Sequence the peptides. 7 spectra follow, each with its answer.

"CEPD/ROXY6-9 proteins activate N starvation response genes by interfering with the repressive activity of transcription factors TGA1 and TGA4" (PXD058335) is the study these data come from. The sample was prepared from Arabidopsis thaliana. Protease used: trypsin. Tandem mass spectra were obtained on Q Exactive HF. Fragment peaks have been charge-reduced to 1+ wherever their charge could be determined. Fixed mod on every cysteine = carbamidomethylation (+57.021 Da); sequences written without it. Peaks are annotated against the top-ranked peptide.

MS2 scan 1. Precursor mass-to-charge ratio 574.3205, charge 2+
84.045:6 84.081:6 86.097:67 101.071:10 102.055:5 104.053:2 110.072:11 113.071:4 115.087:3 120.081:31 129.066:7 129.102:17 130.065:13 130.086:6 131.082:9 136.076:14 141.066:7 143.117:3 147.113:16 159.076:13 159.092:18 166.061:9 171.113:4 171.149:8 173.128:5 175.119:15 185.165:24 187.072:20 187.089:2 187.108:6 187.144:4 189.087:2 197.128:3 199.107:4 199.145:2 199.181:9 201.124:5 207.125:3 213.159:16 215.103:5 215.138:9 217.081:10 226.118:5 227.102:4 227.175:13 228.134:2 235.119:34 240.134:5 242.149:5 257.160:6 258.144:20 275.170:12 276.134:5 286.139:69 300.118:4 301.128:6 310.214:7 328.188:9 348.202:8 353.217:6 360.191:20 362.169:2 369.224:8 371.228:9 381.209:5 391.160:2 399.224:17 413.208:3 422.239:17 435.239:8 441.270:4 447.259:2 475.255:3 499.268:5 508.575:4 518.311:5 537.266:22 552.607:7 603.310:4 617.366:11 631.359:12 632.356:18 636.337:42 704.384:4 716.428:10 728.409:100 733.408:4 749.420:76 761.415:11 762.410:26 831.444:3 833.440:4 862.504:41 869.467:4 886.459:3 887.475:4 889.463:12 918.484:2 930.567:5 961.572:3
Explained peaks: y1 = 147.113 | y2 = 275.170 | y3 = 422.239 | y4 = 537.266 | y5 = 636.337 | y6 = 749.420 | y7 = 862.504 | y8 = 961.572 | b2 = 187.072 | b3 = 286.139 | b4 = 399.224 | y1-H2O = 129.102 | y1-NH3 = 130.086 | y2-H2O = 257.160 | b4-H2O = 381.209 | a2 = 159.076 | a3 = 258.144 | a4 = 371.228 | DVI internal = 328.188 | VDF internal = 362.169 | DFQ internal = 391.160 | DVIL internal = 441.270 | LVDF internal = 475.255 | immonium Q-NH3 = 84.045 | immonium K-NH3 = 84.081 | immonium L/I = 86.097 | immonium Q = 101.071 | immonium F = 120.081
Best match: ADVILVDFQK
ID confidence: high
Molecular formula: C53H86N12O16
Share of listed intensity explained: 46%

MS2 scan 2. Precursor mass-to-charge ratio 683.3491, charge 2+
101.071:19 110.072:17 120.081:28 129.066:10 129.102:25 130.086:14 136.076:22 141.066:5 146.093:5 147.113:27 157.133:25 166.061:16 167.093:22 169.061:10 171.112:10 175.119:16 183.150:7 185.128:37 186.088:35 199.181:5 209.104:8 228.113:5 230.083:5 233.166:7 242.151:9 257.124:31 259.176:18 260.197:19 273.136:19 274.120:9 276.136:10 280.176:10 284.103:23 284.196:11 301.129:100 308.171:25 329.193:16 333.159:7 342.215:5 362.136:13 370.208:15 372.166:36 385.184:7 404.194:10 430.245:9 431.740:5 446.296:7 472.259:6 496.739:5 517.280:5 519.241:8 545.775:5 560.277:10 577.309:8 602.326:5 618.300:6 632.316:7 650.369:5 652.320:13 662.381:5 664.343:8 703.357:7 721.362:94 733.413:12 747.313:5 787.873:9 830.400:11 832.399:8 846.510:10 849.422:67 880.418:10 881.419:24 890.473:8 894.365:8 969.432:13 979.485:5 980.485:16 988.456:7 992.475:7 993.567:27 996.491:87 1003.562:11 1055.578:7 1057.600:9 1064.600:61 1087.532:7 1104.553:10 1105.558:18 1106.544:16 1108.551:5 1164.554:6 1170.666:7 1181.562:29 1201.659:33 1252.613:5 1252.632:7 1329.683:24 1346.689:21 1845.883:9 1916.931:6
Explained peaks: y1 = 175.119 | y3 = 329.193 | y4 = 430.245 | y5 = 577.309 | y6 = 664.343 | y7 = 721.362 | y8 = 849.422 | y9 = 996.491 | y11 = 1181.562 | y12 = 1252.613 | b2 = 185.128 | b3 = 242.151 | b4 = 370.208 | b5 = 517.280 | y5-NH3 = 560.277 | y7-H2O = 703.357 | y8-NH3 = 832.399 | y10-H2O = 1106.544 | y11-NH3 = 1164.554 | y12-NH3^2 = 618.300 | a2 = 157.133 | a4 = 342.215 | AGQ internal = 257.124 | GQF internal = 333.159 | QFQ internal = 404.194 | immonium Q = 101.071 | immonium F = 120.081
Best match: LAGQFQGSFTGPR
ID confidence: high
Molecular formula: C61H92N18O18
Share of listed intensity explained: 36%

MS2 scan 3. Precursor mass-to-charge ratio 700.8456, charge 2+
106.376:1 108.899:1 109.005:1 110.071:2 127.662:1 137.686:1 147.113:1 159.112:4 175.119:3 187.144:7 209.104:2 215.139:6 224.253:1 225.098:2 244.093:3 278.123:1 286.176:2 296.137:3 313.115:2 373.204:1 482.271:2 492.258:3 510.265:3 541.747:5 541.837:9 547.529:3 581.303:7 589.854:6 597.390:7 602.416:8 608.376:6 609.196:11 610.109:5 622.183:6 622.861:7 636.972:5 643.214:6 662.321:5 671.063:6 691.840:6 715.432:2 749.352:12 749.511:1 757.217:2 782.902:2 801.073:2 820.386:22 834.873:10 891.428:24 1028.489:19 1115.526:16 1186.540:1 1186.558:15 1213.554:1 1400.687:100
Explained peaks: y1 = 175.119 | y7 = 662.321 | y8 = 749.352 | y9 = 820.386 | y10 = 891.428 | y11 = 1028.489 | y12 = 1115.526 | y13 = 1186.558 | b2 = 215.139 | b3 = 286.176 | b4 = 373.204 | b5 = 510.265 | b6 = 581.303 | b5-H2O = 492.258 | a2 = 187.144 | a5 = 482.271 | parent-H2O^2 = 691.840 | parent = 1400.687 | ASH-H2O internal = 278.123 | ASH internal = 296.137 | immonium H = 110.071
Best match: TLASHAASAGTGSNR
ID confidence: high
Molecular formula: C55H93N21O22
Share of listed intensity explained: 66%

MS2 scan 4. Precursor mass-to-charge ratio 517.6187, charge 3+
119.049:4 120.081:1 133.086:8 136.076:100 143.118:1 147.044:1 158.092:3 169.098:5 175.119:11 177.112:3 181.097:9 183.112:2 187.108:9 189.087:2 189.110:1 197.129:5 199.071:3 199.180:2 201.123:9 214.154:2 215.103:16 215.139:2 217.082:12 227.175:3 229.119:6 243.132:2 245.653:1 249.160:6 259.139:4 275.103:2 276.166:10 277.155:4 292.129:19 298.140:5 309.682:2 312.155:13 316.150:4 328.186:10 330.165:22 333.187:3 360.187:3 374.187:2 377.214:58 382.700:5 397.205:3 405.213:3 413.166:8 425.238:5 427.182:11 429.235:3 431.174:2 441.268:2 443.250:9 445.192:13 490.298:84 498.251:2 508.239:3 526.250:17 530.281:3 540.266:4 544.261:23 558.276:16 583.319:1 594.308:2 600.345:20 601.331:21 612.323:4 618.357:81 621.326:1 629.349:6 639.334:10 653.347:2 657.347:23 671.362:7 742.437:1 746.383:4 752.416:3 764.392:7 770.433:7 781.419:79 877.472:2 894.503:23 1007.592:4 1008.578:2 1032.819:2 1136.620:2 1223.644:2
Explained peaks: y1 = 175.119 | y2 = 276.166 | y3 = 377.214 | y3^2 = 189.110 | y4 = 490.298 | y4^2 = 245.653 | y5 = 618.357 | y5^2 = 309.682 | y6 = 781.419 | y7 = 894.503 | y8 = 1007.592 | y9 = 1136.620 | b2 = 215.103 | b3 = 328.186 | b5 = 544.261 | b6 = 657.347 | b7 = 770.433 | y1-NH3 = 158.092 | y2-NH3 = 259.139 | y3-NH3 = 360.187 | y5-H2O = 600.345 | y5-NH3 = 601.331 | y6-NH3 = 764.392 | y6-NH3^2 = 382.700 | y7-NH3 = 877.472 | b4-H2O = 397.205 | b5-H2O = 526.250 | b6-H2O = 639.334 | b7-H2O = 752.416 | a2 = 187.108 | a6 = 629.349 | a7 = 742.437 | LS-H2O internal = 183.112 | SE-CO internal = 189.087 | IT-H2O internal = 197.129 | SE-H2O internal = 199.071 | IL-CO internal = 199.180 | LS internal = 201.123 | IT internal = 215.139 | SE internal = 217.082 | IL internal = 227.175 | DL internal = 229.119 | EI internal = 243.132 | LY-CO internal = 249.160 | LY internal = 277.155 | YQ internal = 292.129 | DLS-H2O internal = 298.140 | LSE-H2O internal = 312.155 | DLS internal = 316.150 | LSE internal = 330.165 | LYQ internal = 405.213 | LSEI internal = 443.250 | DLSE internal = 445.192 | immonium Y = 136.076
Best match: VDLSEILYQITTR
ID confidence: high
Molecular formula: C69H115N17O23
Share of listed intensity explained: 86%

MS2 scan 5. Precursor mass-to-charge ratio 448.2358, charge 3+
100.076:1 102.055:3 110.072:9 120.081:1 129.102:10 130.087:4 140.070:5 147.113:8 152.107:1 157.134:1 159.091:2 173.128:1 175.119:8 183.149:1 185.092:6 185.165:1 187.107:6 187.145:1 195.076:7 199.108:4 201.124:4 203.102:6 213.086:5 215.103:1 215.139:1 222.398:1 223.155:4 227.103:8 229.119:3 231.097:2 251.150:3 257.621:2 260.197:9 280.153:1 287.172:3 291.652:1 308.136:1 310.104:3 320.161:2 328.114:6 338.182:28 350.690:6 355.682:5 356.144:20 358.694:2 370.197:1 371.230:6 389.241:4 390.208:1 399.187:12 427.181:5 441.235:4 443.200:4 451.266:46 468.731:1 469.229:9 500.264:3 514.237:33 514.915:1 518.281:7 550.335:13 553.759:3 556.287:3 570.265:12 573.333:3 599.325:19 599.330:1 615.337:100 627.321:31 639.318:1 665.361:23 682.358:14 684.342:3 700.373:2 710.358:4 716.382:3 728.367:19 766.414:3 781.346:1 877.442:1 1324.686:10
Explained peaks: y1 = 147.113 | y2 = 260.197 | y3 = 389.241 | y4 = 518.281 | y5 = 615.337 | y6 = 716.382 | y6^2 = 358.694 | b5 = 514.237 | b5^2 = 257.621 | b6 = 627.321 | b7 = 728.367 | y1-H2O = 129.102 | y1-NH3 = 130.087 | y3-H2O = 371.230 | b7-H2O = 710.358 | b7-H2O^2 = 355.682 | b9-H2O^2 = 468.731 | a6 = 599.325 | a7 = 700.373 | LT-CO internal = 187.145 | TP internal = 199.108 | DL-CO internal = 201.124 | LT internal = 215.139 | PE internal = 227.103 | DL internal = 229.119 | PEE internal = 356.144 | LTPE internal = 441.235 | NRGD internal = 443.200 | PEEL internal = 469.229 | immonium E = 102.055
Best match: ANRGDLTPEELK
ID confidence: high
Molecular formula: C56H95N17O21
Share of listed intensity explained: 54%

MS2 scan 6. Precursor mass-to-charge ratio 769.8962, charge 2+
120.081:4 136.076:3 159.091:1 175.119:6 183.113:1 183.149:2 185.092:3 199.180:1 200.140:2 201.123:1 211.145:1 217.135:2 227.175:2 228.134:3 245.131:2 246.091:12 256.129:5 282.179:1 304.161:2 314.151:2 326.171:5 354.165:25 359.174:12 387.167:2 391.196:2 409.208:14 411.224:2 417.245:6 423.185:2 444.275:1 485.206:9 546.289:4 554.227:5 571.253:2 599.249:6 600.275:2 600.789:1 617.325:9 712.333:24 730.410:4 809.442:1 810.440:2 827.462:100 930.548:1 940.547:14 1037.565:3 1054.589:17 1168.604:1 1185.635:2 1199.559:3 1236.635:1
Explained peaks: y1 = 175.119 | y2 = 304.161 | y3 = 417.245 | y4 = 546.289 | y5 = 617.325 | y6 = 730.410 | y7 = 827.462 | y8 = 940.547 | y9 = 1054.589 | y10 = 1185.635 | b3 = 354.165 | b4 = 485.206 | b5 = 599.249 | b6 = 712.333 | y7-NH3 = 810.440 | y9-NH3 = 1037.565 | y10-NH3 = 1168.604 | a3 = 326.171 | a5 = 571.253 | LP-CO internal = 183.149 | NL-CO internal = 200.140 | LP internal = 211.145 | LM-CO internal = 217.135 | NL internal = 228.134 | LM internal = 245.131 | MN internal = 246.091 | PIA internal = 282.179 | LMN internal = 359.174 | PIAE internal = 411.224
Best match: [Gln->pyro-Glu]-QELMNLPIAELER
ID confidence: high
Molecular formula: C67H111N17O22S
Share of listed intensity explained: 83%

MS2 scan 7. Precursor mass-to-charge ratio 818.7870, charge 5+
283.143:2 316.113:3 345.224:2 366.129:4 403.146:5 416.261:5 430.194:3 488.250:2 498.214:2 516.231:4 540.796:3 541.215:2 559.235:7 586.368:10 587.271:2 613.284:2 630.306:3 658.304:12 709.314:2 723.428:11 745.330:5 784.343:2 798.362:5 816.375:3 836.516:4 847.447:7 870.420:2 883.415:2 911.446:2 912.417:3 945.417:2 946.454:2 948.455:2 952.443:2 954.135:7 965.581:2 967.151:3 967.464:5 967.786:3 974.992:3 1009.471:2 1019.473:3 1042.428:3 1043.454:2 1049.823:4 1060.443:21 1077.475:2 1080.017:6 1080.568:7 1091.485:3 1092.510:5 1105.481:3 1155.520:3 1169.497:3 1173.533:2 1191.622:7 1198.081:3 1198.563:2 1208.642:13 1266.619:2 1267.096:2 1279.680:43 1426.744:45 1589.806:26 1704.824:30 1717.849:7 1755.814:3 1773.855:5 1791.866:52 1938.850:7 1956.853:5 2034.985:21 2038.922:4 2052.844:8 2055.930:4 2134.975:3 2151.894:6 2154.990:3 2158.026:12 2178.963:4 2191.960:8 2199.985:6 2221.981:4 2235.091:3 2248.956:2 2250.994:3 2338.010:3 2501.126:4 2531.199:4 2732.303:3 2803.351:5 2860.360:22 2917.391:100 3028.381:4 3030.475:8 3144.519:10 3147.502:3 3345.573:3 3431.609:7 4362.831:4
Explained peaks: y3 = 345.224 | y4 = 416.261 | y6 = 586.368 | y7 = 723.428 | y8 = 836.516 | y10 = 1080.568 | y10^2 = 540.796 | y11 = 1208.642 | y12 = 1279.680 | y13 = 1426.744 | y14 = 1589.806 | y15 = 1704.824 | y16 = 1791.866 | y19 = 2034.985 | y21 = 2235.091 | y22^2 = 1198.081 | y23^2 = 1266.619 | y25 = 2732.303 | y25^3 = 911.446 | y26 = 2803.351 | y27 = 2860.360 | y27^3 = 954.135 | y28 = 2917.391 | y29 = 3030.475 | y32 = 3345.573 | b5 = 430.194 | b6 = 559.235 | b7 = 658.304 | b8 = 745.330 | b9 = 816.375 | b10 = 945.417 | b11 = 1060.443 | b12 = 1173.533 | b20 = 1956.853 | b21 = 2055.930 | b23 = 2199.985 | b26 = 2501.126 | y11-NH3 = 1191.622 | y16-H2O = 1773.855 | y19-NH3^2 = 1009.471 | b4-H2O = 283.143 | b9-H2O = 798.362 | b11-H2O = 1042.428 | b12-H2O = 1155.520 | b20-H2O = 1938.850 | b21-H2O^2 = 1019.473 | b23-H2O^2 = 1091.485 | a7 = 630.306 | GEE internal = 316.113 | SDY internal = 366.129 | SAED internal = 403.146 | TVHC internal = 498.214
Best match: AATGEEVSAEDLGGATVHCTVSGVSDYFAQDELHGLAIGR
ID confidence: high
Molecular formula: C173H269N49O64S
Share of listed intensity explained: 75%